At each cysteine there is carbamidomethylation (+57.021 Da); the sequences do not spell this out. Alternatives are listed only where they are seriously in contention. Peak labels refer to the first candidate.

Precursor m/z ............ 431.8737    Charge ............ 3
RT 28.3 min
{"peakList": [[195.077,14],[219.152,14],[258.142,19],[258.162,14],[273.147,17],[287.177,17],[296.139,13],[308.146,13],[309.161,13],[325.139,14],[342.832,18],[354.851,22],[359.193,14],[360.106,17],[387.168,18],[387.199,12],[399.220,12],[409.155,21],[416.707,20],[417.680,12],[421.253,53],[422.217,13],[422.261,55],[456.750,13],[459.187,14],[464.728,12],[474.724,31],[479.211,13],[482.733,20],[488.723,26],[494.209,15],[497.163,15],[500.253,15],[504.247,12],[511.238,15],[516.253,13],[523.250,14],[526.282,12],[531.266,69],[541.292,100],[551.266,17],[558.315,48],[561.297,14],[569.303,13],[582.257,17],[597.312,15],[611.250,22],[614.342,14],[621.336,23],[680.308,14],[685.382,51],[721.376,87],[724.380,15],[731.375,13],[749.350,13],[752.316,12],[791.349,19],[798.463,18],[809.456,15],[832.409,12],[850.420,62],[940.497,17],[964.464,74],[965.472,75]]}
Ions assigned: 541.292: y4-NH3; 721.376: y5; 965.472: y7 13C; 964.464: y7; 531.266: y8++; 850.420: y6; 421.253: y3; 558.315: y4; 482.733: y7++; 416.707: y6-H2O++; 832.409: y6-H2O
Proposed peptide: MTPNEYHFVR
Posterior probability: 99%
Formula: C58H84N16O16S
Mass error: +1.6 ppm
Intensity explained: 41%
Backbone bonds with an ion: 6 of 9
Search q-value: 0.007
Precursor neutral mass: 1292.599 Da
Stretches of unproven order: M1-T2, F8-R10

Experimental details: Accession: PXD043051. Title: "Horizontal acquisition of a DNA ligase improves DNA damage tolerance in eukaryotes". Sample source (organism): Adineta vaga. Conditions of this sample: material: whole animal soluble protein extract. The digesting enzyme was trypsin. What were the spectra measured on? timsTOF Pro.